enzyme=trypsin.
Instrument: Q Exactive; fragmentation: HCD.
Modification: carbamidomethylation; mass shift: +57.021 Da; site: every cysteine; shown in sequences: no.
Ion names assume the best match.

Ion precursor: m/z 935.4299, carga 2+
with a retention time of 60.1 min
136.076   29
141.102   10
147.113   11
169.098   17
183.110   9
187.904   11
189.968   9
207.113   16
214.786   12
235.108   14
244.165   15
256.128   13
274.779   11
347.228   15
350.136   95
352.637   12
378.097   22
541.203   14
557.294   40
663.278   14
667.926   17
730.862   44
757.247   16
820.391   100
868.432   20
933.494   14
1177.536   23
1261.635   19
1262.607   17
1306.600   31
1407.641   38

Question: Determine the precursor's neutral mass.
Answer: 1868.845 Da, which is the difference m/z − 1.00728 multiplied by 2.

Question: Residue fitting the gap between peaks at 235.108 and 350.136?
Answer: The gap is 115.028, which matches aspartate (D), residue mass 115.027.

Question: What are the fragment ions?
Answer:
y1 +K	147.113
y3 +SL	347.228
y7	820.391
y10 +DQ(+0.98)L	1177.536
y11 +E	1306.600
y12 +T	1407.641
b2 +YA	235.108
b3 +D	350.136
a2	207.113
imm(Y)	136.076

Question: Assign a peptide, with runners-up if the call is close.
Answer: YADLTEDQ(+0.98)LPSCESLK
Conf.: 95%